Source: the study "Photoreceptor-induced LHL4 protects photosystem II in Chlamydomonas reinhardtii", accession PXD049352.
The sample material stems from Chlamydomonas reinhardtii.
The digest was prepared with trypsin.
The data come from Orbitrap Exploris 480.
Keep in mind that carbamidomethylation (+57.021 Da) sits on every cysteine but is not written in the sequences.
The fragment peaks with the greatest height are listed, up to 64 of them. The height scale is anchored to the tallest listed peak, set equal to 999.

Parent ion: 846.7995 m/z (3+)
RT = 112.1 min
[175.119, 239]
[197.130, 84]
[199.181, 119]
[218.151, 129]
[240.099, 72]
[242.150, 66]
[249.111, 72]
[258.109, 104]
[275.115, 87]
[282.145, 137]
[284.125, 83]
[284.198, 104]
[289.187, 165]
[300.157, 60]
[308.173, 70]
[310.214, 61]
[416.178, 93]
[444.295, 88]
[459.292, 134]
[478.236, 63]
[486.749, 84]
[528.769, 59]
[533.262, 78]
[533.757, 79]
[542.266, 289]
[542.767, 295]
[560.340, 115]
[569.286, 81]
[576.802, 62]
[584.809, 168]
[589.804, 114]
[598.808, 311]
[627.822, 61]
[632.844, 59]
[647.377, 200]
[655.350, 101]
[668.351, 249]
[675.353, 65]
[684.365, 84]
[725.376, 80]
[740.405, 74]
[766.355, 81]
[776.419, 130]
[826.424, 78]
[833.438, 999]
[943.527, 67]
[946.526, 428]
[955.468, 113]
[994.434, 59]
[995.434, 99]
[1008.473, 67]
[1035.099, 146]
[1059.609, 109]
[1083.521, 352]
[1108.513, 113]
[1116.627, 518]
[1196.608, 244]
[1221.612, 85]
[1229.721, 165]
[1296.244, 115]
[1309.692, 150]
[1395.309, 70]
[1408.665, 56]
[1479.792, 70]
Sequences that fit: {"LGHNFVGTEQLLLGLIGESTGIAAK": "very strong"}
Elemental formula: C114H188N30O35; Theoretical neutral mass: 2537.3853 Da; Precursor error: -3.4 ppm; Bonds covered: 19 of 24; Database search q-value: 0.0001; Precursor neutral mass: 2537.377 Da
Ion assignments: 833.438 y(9); 1116.627 y(12); 946.526 y(10); 1083.521 b(10); 598.808 b(11) 2+; 542.767 b(10) 2+ isotope; 542.266 b(10) 2+; 668.351 b(6); 1196.608 b(11); 647.377 y(7); 1229.721 y(13); 289.187 y(3); 1309.692 b(12); 282.145 int. IGE-H2O; 459.292 y(5); 776.419 y(8); 218.151 y(2); 560.340 y(6); 589.804 b(11)-H2O 2+; 955.468 b(9); 1059.609 y(11); 258.109 int. EQ; 284.198 int. LLG; 655.350 b(12) 2+; 416.178 int. GTEQ; 569.286 b(5); 725.376 b(7); 533.757 b(10)-NH3 2+; 826.424 b(8); 533.262 b(10)-H2O 2+; 740.405 b(14) 2+; 240.099 int. EQ-H2O; 308.173 b(3); 1479.792 b(14); 242.150 int. QL; 478.236 b(9) 2+; 300.157 int. IGE